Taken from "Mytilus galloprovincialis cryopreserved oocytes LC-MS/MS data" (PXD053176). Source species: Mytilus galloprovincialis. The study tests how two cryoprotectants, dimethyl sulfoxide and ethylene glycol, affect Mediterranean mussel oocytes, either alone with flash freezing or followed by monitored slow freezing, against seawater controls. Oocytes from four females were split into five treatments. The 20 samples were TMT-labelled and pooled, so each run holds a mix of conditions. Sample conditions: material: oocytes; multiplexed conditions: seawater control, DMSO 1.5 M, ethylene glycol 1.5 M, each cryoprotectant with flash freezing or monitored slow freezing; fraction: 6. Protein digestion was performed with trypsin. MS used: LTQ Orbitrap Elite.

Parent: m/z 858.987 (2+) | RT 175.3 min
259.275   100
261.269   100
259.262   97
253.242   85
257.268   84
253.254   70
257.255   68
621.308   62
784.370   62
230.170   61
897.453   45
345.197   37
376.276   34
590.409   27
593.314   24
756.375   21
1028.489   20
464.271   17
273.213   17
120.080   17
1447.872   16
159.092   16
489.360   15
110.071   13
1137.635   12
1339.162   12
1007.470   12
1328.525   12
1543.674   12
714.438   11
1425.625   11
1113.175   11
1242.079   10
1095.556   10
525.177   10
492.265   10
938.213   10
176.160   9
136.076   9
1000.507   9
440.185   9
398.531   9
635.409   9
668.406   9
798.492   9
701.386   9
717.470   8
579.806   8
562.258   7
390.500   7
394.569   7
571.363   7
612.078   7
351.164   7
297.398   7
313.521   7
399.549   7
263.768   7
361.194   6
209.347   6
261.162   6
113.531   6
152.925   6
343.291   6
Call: (+229.16)-DFEYLMVTLK(+229.16)
Chance of being right: 99%
Chemical formula: C75[13C]8H131N13[15N]2O21S
Monoisotopic mass: 1715.9574 Da
Bond coverage: 9 of 9
Source protein: dolichyl-diphosphooligosaccharide--protein glycotransferase (MGAL_10B040928, A0A8B6GD52)
Protein positions: 676-685
Species: Mytilus galloprovincialis
Fragment assignments: imm F at 120.080, imm Y at 136.076, tag ion at 230.170, b1 at 345.197, y1 at 376.276, a2 at 464.271, y2 at 489.360, b2 at 492.265, y3 at 590.409, a3 at 593.314, b3 at 621.308, a4 at 756.375, b4 at 784.370, b5 at 897.453, a6 at 1000.507, b6 at 1028.489